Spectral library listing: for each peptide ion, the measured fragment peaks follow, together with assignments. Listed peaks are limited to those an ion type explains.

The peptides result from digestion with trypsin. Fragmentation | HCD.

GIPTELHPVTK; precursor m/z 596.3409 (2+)
110.072 52 immonium H
129.103 65 y1-18
130.087 29 y1-17
143.119 100 a2
147.113 45 y1
171.113 47 b2
248.162 32 y2
328.151 16 int(PTE)
444.283 68 y4
511.290 85 y9^2+
578.296 42 int(PTELH)
581.346 23 y5
694.432 18 y6
823.470 37 y7
924.519 53 y8
1021.574 35 y9
P(correct): 99%

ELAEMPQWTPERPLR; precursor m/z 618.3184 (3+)
173.093 5 int(AE-28)
175.120 21 y1
201.088 32 int(AE)
215.140 53 a2
225.125 6 b2-18
226.119 17 int(PQ)
243.135 15 b2
296.162 14 b3-18
314.171 7 b3
385.258 7 y3
412.201 5 int(PQW)
425.205 10 b4-18
434.759 4 y7^2+
527.796 10 y8^2+
541.364 5 y4
583.315 4 y9-17^2+
591.825 10 y9^2+
631.841 10 y10-17^2+
640.351 100 y10^2+
705.871 36 y11^2+
750.429 11 y6-17
761.392 7 y12-18^2+
767.458 6 y6
770.394 18 y12^2+
805.912 41 y13^2+
851.475 7 y7-17
1037.560 8 y8-17
1054.578 4 y8
P(correct): 99%